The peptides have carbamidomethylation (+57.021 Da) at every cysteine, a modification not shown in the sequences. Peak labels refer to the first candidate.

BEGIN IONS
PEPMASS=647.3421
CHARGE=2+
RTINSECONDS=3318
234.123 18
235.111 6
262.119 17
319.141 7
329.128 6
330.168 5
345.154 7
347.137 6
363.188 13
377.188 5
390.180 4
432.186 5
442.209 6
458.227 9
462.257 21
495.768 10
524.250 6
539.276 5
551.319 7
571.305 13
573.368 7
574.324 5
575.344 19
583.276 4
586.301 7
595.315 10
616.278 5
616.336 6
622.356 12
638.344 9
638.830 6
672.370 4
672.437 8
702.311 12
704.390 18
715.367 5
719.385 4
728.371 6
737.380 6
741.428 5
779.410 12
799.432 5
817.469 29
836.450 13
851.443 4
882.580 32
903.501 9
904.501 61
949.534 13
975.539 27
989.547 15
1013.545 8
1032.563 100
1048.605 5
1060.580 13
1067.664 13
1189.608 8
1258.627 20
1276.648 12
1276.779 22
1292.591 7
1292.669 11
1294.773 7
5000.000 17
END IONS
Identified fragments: 363.188 -> y3 | 462.257 -> y4 | 575.344 -> y5 | 704.390 -> y6 | 817.469 -> y7 | 904.501 -> y8 | 975.539 -> y9 | 1032.563 -> y10 | 262.119 -> b2 | 319.141 -> b3 | 390.180 -> b4 | 702.311 -> b7-NH3 | 234.123 -> a2 | 638.830 -> prec-NH3++ | 330.168 -> SLE internal
Best hit: NFGASLEIVTDK
P(correct): 0.99
Also possible: none found
Modified residues: none
Precursor error: +6.5 ppm
Explained intensity: 45%
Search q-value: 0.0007
Precursor neutral mass: 1292.670 Da
Order not shown by the fragments: N1-F2, T10-K12

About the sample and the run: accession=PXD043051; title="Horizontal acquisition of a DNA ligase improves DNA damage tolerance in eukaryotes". Organism(s): Adineta vaga. Bdelloid rotifer Adineta vaga was exposed to X-ray radiation and its soluble proteome was compared with non-irradiated animals at several times after irradiation. The aim was to find proteins induced by ionizing radiation, such as a horizontally acquired DNA ligase. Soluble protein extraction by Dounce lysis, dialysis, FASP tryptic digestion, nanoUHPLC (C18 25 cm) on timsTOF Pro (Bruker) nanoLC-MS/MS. Conditions of this sample: material: whole animal soluble protein extract. Digestion protease: trypsin. The instrument in this experiment was timsTOF Pro.